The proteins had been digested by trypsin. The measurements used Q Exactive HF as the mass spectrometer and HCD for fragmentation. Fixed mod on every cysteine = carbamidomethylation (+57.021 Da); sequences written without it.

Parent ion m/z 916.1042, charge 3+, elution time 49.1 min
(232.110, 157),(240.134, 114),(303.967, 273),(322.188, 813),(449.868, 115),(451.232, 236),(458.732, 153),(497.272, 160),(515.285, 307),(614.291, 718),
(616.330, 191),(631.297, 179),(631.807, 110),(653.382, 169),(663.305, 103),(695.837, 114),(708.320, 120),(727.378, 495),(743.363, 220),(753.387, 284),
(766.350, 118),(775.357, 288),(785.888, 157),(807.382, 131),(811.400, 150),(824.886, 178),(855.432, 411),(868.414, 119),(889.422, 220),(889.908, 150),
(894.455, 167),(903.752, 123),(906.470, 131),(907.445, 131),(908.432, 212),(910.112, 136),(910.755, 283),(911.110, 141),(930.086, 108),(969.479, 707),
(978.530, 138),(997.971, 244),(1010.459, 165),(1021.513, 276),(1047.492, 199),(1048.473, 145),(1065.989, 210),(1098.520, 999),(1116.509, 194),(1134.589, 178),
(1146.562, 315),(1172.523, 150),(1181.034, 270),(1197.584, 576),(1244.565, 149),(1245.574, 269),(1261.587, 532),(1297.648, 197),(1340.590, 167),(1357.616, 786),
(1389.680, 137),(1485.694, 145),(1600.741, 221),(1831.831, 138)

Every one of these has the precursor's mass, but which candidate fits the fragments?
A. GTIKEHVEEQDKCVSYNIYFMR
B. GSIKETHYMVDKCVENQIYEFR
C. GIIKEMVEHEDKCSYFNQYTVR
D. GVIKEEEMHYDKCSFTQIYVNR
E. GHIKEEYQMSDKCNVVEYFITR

The answer is B, GSIKETHYMVDKCVENQIYEFR. A count of matched b and y ions gives 2 for A, 27 for B, 0 for C, 2 for D and 1 for E.

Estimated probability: 0.99
Ion assignments: 322.188 [y2 +FR] | 451.232 [y3 +E] | 614.291 [y4 +Y] | 727.378 [y5 +I] | 855.432 [y6 +Q] | 969.479 [y7 +N] | 1098.520 [y8 +E] | 1197.584 [y9 +V] | 1357.616 [y10 +C] | 743.363 [y11^2 +K] | 1600.741 [y12 +D] | 1065.989 [y16^2] | 1116.509 [y17^2 +T] | 1181.034 [y18^2 +E] | 515.285 [b5] | 616.330 [b6 +T] | 753.387 [b7 +H] | 458.732 [b8^2 +Y] | 1047.492 [b9 +M] | 1146.562 [b10 +V] | 1261.587 [b11 +D] | 631.297 [b11^2] | 1389.680 [b12 +K] | 775.357 [b13^2 +C] | 824.886 [b14^2 +V] | 889.422 [b15^2 +E] | 1010.459 [b17^2 +NQ] | 1340.590 [y10-NH3] | 1172.523 [y18-NH3^2] | 240.134 [b3-H2O] | 497.272 [b5-H2O] | 1244.565 [b11-NH3] | 766.350 [b13-H2O^2]
Probable second peptide in the scan: FDSGKYILTVENSSGSK, charge 2, m/z 916.46; its peaks: 708.320 [y7] | 807.382 [y8] | 811.400 [b7] | 908.432 [y9] | 1021.513 [y10]